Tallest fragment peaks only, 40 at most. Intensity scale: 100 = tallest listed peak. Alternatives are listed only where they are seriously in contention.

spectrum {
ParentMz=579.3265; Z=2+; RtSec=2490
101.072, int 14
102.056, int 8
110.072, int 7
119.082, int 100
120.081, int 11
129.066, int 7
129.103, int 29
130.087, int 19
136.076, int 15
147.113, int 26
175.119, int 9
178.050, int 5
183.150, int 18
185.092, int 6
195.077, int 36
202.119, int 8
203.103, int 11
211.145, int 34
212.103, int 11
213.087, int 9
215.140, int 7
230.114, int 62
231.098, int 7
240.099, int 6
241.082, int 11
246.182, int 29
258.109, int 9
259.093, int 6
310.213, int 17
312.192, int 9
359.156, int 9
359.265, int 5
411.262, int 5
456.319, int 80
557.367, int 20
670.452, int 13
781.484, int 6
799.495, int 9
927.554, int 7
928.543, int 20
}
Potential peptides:
1) TQEQ[Deamidated]LTPLVK 99%
PTMs: deamidation on Q4
Precursor mass error: +3.9 ppm
Explained intensity: 70%
Bond coverage: 8 of 9
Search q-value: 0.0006
Taxon: Equus caballus
Peak annotations:
- y4, 456.319
- b2, 230.114
- int(PL), 211.145
- y2, 246.182
- y1-H2O, 129.103
- y1, 147.113
- y5, 557.367
- y8, 928.543
- y1-NH3, 130.087
- int(PL-CO), 183.150
- int(PLV), 310.213
- Q immonium, 101.072
- y6, 670.452
- b2-H2O, 212.103
- int(EQ[Deamidated]-H2O), 241.082
- b3, 359.156
- b2-NH3, 213.087
- y7, 799.495
- int(QE), 258.109
- int(LTP), 312.192
- E immonium, 102.056
- a2, 202.119
- int(LT), 215.140
- int(EQ[Deamidated]-CO), 231.098
- int(QE-H2O), 240.099
- y7-H2O, 781.484
- int(EQ[Deamidated]), 259.093
- y3, 359.265
- int(TPLV), 411.262

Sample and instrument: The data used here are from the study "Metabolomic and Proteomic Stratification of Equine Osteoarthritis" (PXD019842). The sample was taken from Equus caballus. Experimental condition: material: synovial fluid; extract: ProteoMiner depleted. Digestion enzyme: trypsin. Instrument used: Q Exactive.